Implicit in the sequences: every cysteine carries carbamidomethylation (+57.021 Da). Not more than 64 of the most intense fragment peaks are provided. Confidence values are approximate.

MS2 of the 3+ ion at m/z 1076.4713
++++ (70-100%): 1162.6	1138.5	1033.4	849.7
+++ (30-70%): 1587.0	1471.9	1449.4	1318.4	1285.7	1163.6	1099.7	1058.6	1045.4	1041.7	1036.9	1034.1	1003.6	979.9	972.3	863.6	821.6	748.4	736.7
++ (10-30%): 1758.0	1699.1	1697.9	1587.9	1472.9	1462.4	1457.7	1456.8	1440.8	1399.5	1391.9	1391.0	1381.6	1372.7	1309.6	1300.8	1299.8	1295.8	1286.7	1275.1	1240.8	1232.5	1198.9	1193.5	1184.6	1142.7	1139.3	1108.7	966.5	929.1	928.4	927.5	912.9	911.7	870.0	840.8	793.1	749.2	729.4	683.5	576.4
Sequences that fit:
1. MAQDFSYRYPLVDGQGNFGSMDGDGAAAMR (0.99)
Elemental formula: C137H203N39O46S3
Error: +0.4 ppm
Share of listed intensity explained: 54%
Backbone bonds with an ion: 17 of 29
Measured neutral mass: 3226.392 Da
Order not fixed by the main ion series: M1-Q3, S6-Y7, R8-Y9, P10-L11, G19-M21, G23-D24, G25-A26, A27-R30
What each peak is:
y6 576.4
y8 748.4
y9 863.6
y12 1138.5
y13 1285.7
y14 1399.5
y15 1456.8
y16++ 793.1
y17++ 821.6
y23++ 1193.5
y25++ 1318.4
y26++ 1391.9
y27++ 1449.4
b9 1162.6
b11 1372.7
b12 1471.9
b12++ 736.7
b13 1587.0
b17++ 972.3
b18++ 1045.4
b22++ 1240.8
b26++ 1391.0
y18-H2O++ 870.0
b20-H2O++ 1108.7
y19++ or y26+++ 928.4
y8 iso1 749.2
y12 iso1 1139.3
b9 iso1 1163.6
y13 iso1 1286.7
y15 iso1 1457.7
b12 iso1 1472.9
b13 iso1 1587.9

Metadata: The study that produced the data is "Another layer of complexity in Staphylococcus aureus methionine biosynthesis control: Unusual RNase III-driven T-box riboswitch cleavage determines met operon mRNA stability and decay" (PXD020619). In terms of species, the sample is from Staphylococcus aureus subsp. aureus str. Newman. The sample: strain: Newman; material: cells; medium: chemically defined medium without methionine; treatment: methionine addition after methionine deprivation; dose: 10 mM methionine. The protein sample was treated with trypsin for digestion. Low-resolution MS/MS; allow 0.5 m/z on fragment masses.